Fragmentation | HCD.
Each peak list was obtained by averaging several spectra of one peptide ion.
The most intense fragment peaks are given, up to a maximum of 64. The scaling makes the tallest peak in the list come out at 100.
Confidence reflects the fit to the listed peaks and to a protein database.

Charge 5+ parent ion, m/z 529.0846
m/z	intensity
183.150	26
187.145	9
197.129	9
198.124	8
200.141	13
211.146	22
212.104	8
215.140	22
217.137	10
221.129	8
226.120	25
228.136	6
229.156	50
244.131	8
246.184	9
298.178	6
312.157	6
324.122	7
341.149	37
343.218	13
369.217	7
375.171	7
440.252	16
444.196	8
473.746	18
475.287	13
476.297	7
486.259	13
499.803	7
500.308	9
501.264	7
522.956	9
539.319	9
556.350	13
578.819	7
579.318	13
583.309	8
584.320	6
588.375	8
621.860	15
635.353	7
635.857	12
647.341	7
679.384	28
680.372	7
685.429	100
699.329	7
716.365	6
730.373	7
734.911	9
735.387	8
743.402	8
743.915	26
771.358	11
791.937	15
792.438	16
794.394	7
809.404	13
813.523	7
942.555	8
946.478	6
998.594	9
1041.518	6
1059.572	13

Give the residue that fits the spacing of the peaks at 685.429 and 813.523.
Peak-to-peak difference 128.094; matches lysine (K), residue mass 128.095.

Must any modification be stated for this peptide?
No, none to report.

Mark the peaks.
- y2, 246.184
- y5, 475.287
- y6, 588.375
- y7, 685.429
- y7^2, 343.218
- y8, 813.523
- y10, 998.594
- y10^2, 499.803
- y11^2, 556.350
- y12^2, 621.860
- y13^2, 679.384
- y14^2, 743.402
- y15^2, 791.937
- b5, 486.259
- y2-NH3, 229.156
- y14-NH3^2, 734.911
- b10-H2O, 1041.518
- internal PIS, 298.178
- internal PQD, 341.149
- internal PISA, 369.217
- internal PISAA, 440.252
- internal PISAAV, 539.319
- y5 isotope, 476.297
- y15^2 isotope, 792.438

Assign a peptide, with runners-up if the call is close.
LSLGDLDTLMPQDMINAKPISAAVK (firm)

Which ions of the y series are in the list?
y2, y5, y6, y7, y8, y10, y11, y12, y13, y14 and y15.

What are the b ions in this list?
b5.